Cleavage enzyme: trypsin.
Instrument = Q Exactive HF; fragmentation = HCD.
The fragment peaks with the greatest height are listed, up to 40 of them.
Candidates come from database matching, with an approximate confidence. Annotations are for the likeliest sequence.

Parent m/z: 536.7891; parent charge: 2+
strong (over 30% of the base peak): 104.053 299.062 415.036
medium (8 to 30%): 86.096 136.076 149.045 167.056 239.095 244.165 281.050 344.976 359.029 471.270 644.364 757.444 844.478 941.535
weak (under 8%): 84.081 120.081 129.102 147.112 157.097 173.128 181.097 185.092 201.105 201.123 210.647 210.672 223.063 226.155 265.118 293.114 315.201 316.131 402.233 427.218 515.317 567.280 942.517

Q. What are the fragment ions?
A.
mz,ion
147.112,y1
244.165,y2
315.201,y3
402.233,y4
515.317,y5
644.364,y6
757.444,y7
844.478,y8
941.535,y9
471.270,y9^2
316.131,b3
129.102,y1-H2O
226.155,y2-H2O
201.105,a2
427.218,PSLE internal
84.081,immonium K-NH3
86.096,immonium L/I
104.053,immonium M

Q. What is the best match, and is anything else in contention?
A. MPSLEISAPK
Assignment confidence: near certain

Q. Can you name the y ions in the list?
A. y1, y2, y3, y4, y5, y6, y7, y8 and y9.

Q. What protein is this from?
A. Neuroblast differentiation-associated protein AHNAK (AHNAK, Q09666), residues 4906 to 4915.

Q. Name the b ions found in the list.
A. b3.

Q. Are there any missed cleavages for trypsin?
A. No missed cleavages.